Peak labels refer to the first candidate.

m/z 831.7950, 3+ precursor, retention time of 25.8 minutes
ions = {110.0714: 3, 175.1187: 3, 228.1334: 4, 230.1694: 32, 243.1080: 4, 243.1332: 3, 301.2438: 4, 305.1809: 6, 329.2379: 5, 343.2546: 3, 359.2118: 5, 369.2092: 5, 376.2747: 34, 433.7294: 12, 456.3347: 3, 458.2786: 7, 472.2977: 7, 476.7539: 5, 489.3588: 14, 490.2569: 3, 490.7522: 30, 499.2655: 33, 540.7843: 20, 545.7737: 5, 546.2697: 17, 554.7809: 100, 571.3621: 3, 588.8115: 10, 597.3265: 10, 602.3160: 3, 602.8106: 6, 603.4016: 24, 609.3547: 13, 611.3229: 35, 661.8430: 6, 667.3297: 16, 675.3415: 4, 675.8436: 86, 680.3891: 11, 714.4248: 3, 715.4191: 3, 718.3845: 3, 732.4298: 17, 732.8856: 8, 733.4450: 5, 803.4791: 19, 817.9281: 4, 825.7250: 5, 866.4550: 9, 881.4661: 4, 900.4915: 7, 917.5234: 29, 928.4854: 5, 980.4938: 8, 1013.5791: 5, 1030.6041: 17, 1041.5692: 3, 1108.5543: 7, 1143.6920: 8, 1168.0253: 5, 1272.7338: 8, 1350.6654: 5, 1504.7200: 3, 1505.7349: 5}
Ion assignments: Imm-H = 110.0714; internal LN = 228.1334; tag ion = 230.1694; internal NQ = 243.1080; internal IE = 243.1332; b(3)^2 = 305.1809; b(1) = 359.2118; b(5)^2 = 369.2092; y(1) = 376.2747; b(6)^2 = 433.7294; b(2) = 472.2977; y(2) = 489.3588; b(7)^2 = 490.7522; b(8)-18^2 = 545.7737; b(8)-17^2 = 546.2697; b(8)^2 = 554.7809; b(9)-18^2 = 602.3160; b(9)-17^2 = 602.8106; y(3) = 603.4016; b(3) = 609.3547; b(9)^2 = 611.3229; b(10)-17^2 = 667.3297; b(10)^2 = 675.8436; b(4) = 680.3891; y(4)-17 = 715.4191; y(5) = 803.4791; b(6) = 866.4550; b(14)^2 = 881.4661; y(6)-17 = 900.4915; y(6) = 917.5234; b(7) = 980.4938; y(7)-17 = 1013.5791; y(7) = 1030.6041; b(8) = 1108.5543; y(8) = 1143.6920; y(9) = 1272.7338
Proposed peptides:
- [TMT6plex]-ELHAGENQIEILNAENLK[TMT6plex] - confident, 99%
Modified residues: a TMT 6/10/11-plex tag on the N-terminus and a TMT 6/10/11-plex tag on K18 | Matched intensity: 76% | Bond coverage: 17 of 17 | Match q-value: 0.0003 | Order not fixed by the main ion series: none

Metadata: The analysed material came from Gallus gallus. The digestion used trypsin. Measured on Q Exactive Plus (HCD).